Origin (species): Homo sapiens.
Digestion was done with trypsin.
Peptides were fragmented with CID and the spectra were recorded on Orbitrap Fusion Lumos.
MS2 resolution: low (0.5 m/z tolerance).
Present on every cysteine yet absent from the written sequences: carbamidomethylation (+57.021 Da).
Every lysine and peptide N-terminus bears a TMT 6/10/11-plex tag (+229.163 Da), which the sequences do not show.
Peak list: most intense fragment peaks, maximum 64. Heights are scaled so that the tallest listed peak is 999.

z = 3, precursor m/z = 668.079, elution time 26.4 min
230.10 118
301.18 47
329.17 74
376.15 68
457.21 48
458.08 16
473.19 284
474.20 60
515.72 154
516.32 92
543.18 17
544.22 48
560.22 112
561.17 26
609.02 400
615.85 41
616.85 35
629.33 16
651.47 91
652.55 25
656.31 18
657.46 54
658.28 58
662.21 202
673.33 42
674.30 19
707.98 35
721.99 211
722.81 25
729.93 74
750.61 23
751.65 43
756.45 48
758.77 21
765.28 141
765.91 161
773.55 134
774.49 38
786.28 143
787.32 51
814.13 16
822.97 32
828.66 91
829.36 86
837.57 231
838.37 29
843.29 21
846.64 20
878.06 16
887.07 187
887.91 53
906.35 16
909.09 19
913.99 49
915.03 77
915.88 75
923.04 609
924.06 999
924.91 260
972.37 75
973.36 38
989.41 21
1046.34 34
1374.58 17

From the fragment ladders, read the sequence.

The neutral mass calculated from the precursor m/z 668.079 and charge 3+ is 2001.215 Da.

Reading the y ions from the C-terminus, with water plus a proton (19.018) as the start:
y1 376.15: +357.13 = K(+229.16)
y2 473.19: +97.04 = P
y3 560.22: +87.03 = S
Whole peptide (MH+) minus the last y ion: 1442.00 = a gap that this step does not resolve

b series (read from the N-terminus; start 1.007, a proton):
b1 329.17: +328.16 = V with the terminal +229.16
b2 457.21: +128.04 = Q
b3 544.22: +87.01 = S
b5 786.28: +242.06 = perhaps E + L/I, or N + Q (order unknown)
b6 843.29: +57.01 = G
b7 972.37: +129.08 = E

Between the cleavages of b 972.37 and y 560.22, by the precursor mass: 470.64 = perhaps K(+229.16) + L/I (order unknown)

Combined: VQS[242.06]GE[470.64]SPK. These steps give only the mass of each gap.

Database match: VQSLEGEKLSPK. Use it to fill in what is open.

The gap of 242.06 is LE, calculated 242.127.
The gap of 470.64 is K(tmt)L, calculated 470.342.
Calculated mass 2001.208 Da; observed 2001.215 Da.

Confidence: 99%
Peak labels: 301.18 [a1+], 329.17 [b1+], 376.15 [y1+], 457.21 [b2+], 458.08 [b2+ iso1], 473.19 [y2+], 474.20 [y2+ iso1], 515.72 [y5++], 544.22 [b3+], 560.22 [y3+], 561.17 [y3+ iso1], 609.02 [y7++], 662.21 [parent-H2O+++], 721.99 [b9++], 729.93 [y9++], 756.45 [b10-H2O++], 765.91 [b10++], 773.55 [y10++], 786.28 [b5+], 787.32 [b5+ iso1], 828.66 [y11-H2O++], 837.57 [y11++], 843.29 [b6+], 972.37 [b7+], 973.36 [b7+ iso1]